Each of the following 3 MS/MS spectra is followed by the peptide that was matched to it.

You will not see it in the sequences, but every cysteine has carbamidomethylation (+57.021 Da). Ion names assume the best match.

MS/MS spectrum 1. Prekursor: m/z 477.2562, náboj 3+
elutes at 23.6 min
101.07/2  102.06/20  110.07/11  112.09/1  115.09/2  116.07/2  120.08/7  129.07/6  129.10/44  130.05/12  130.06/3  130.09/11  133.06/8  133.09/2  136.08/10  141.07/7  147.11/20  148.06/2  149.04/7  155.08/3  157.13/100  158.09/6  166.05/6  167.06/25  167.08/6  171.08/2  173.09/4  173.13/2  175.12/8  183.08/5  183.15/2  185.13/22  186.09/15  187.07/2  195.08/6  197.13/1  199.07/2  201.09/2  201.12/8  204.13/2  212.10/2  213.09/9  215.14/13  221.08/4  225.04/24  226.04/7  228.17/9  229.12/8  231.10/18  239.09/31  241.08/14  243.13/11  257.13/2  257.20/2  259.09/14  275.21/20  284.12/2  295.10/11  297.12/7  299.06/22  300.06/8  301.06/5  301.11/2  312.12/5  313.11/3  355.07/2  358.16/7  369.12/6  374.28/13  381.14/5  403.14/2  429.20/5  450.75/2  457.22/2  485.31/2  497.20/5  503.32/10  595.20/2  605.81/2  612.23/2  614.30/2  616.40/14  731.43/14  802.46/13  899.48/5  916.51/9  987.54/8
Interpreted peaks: immonium Q 101.07; immonium E 102.06; y1-18 129.10; y1-17 130.09; y1 147.11; a2 215.14; y2-18 228.17; b2 243.13; y4-18 485.31; y4 503.32; y5 616.40; y6 731.43; y8-17 899.48; y8 916.51; y9 987.54
Candidate sequences:
1) LEEAAQGN(+0.98)LKEVK (90%)
Modifications: deamidation on N8 | Organism: Arabidopsis thaliana

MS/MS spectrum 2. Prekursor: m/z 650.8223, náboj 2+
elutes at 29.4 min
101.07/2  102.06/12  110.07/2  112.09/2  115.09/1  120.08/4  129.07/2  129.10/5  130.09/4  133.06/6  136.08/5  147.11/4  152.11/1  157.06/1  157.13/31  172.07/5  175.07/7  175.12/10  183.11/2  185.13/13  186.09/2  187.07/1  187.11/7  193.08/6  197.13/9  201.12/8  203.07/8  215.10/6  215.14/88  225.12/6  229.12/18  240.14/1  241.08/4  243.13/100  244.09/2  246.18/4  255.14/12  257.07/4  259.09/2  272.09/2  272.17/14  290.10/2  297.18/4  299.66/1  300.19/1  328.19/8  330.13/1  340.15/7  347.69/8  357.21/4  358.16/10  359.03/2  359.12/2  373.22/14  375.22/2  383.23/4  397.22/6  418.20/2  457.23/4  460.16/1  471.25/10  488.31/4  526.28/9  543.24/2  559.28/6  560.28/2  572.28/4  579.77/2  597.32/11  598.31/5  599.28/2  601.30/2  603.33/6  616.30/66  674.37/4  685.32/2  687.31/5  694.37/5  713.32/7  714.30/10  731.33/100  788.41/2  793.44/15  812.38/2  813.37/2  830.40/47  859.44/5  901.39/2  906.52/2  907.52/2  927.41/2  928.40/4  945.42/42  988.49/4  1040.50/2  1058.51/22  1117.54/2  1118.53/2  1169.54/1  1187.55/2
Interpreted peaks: immonium E 102.06; immonium R-17 112.09; y1 175.12; int GE 187.07; int DV-28 187.11; int ID-28 201.12; int DV 215.10; a2 215.14; b2-18 225.12; int ID 229.12; b2 243.13; int GGE 244.09; y2-17 255.14; y2 272.17; int IDV 328.19; int DVN(+0.98) 330.13; int EID-18 340.15; int EID 358.16; int N(+0.98)GGE 359.12; y3 373.22; int EIDV 457.23; b4 471.25; y5 559.28; y6 616.30; y7-18 713.32; y7-17 714.30; y7 731.33; y8-18 812.38; y8-17 813.37; y8 830.40; y9-18 927.41; y9-17 928.40; y9 945.42; y10-18 1040.50; y10 1058.51; y11-18 1169.54; y11 1187.55
Candidate sequences:
1) LEIDVN(+0.98)GGETPR (99%)
Modifications: deamidation on N6

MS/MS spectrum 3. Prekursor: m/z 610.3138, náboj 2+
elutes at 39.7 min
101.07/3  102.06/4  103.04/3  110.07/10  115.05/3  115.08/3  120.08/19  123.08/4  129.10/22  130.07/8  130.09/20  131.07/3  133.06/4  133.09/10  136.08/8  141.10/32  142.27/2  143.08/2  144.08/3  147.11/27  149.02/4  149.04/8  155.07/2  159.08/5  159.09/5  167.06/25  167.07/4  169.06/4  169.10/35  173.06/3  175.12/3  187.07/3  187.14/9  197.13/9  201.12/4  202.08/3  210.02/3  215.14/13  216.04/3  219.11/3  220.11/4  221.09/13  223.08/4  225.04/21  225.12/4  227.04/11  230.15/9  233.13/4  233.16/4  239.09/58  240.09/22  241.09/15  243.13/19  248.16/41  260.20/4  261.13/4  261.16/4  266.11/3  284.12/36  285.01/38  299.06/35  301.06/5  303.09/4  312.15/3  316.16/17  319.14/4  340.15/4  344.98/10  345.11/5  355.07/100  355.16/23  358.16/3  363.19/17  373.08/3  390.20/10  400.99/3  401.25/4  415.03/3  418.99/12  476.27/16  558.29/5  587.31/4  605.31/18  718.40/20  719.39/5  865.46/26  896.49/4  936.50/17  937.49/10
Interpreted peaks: immonium E 102.06; immonium F 120.08; y1-18 129.10; y1-17 130.09; y1 147.11; a2 159.08; b2-18 169.06; b2 187.07; y2-18 230.15; y2 248.16; b3-18 266.11; b3 284.12; int PAF 316.16; int ELD-18 340.15; b4 355.16; int ELD 358.16; y3 363.19; int FIE 390.20; y4 476.27; int PAFIE 558.29; y5-18 587.31; y5 605.31; y6 718.40; y7 865.46; y8 936.50
Candidate sequences:
1) (+27.99)-SAPAFIELDTK (85%)
Modifications: formylation on the N-terminus | Organism: Arabidopsis thaliana

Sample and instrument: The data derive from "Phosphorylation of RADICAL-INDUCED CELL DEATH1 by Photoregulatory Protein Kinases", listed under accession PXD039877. The sample was prepared from Arabidopsis thaliana. The study asks which kinases phosphorylate the plant transcriptional co-regulator RCD1 and where. Recombinant GST-RCD1 was phosphorylated in vitro by each of four photoregulatory protein kinases (PPK1-4) or left without kinase, and phosphopeptides were mapped by LC-MS/MS; an in vivo immunoprecipitate of RCD1 from Arabidopsis was also analysed. Sample conditions: extract: TiO2 phosphopeptide enrichment. The peptides come from proteins digested with trypsin. Fragment spectra were generated by HCD and measured on Q Exactive HF.